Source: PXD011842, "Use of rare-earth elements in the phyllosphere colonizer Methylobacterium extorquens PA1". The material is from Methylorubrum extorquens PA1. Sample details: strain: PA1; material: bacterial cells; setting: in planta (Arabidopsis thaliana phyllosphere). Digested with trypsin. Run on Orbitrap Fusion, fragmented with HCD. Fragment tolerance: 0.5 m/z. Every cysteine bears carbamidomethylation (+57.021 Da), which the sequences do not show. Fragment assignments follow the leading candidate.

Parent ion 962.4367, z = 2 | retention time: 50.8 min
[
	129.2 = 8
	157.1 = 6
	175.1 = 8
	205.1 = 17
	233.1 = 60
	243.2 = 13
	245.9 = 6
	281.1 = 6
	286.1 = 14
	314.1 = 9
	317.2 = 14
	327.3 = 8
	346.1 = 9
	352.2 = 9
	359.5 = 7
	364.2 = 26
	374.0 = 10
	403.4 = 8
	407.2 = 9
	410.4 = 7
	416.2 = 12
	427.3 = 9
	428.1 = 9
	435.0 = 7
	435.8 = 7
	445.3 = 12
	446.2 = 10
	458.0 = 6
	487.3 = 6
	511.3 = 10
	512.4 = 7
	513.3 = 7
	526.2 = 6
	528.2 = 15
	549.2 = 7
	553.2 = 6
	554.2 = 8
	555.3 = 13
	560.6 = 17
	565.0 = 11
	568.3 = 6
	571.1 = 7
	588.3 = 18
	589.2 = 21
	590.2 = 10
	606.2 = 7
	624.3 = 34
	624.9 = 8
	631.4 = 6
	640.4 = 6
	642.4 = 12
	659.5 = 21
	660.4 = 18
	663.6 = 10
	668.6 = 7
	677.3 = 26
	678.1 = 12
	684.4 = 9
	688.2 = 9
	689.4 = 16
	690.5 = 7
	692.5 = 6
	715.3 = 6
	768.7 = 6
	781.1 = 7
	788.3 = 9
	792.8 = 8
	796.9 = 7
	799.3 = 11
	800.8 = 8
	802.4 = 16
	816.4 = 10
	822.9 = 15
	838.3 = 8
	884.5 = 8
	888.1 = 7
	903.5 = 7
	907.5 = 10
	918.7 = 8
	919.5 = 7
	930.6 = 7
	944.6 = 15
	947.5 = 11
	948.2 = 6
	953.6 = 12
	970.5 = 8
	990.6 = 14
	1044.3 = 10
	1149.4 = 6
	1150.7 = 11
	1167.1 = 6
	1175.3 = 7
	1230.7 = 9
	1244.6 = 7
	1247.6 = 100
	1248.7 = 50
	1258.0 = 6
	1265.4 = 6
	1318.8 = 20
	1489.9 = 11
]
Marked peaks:
317.2 y3
560.6 y5
689.4 y6
802.4 y7
903.5 y8
990.6 y9
1150.7 y10
1247.6 y11
624.3 y11^2
1318.8 y12
1489.9 y14
781.1 y15^2
233.1 b2
364.2 b3
606.2 b6
677.3 b7
129.2 y1-H2O
243.2 y2-NH3
1230.7 y11-NH3
346.1 b3-H2O
588.3 b6-H2O
589.2 b6-NH3
205.1 a2
407.2 a4
953.6 precursor-H2O^2
590.2 b6-NH3 iso1
690.5 y6 iso1
1248.7 y11 iso1
Rank 1: TMMAGNAPCSTIENEGLK, firm
Molecular formula: C77H130N22O29S3 | Error: +2.7 ppm | Matched intensity: 48% | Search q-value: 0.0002 | Measured neutral mass: 1922.859 Da | Stretches of unproven order: T1-M2, G5-N6, N14-E15, G16-K18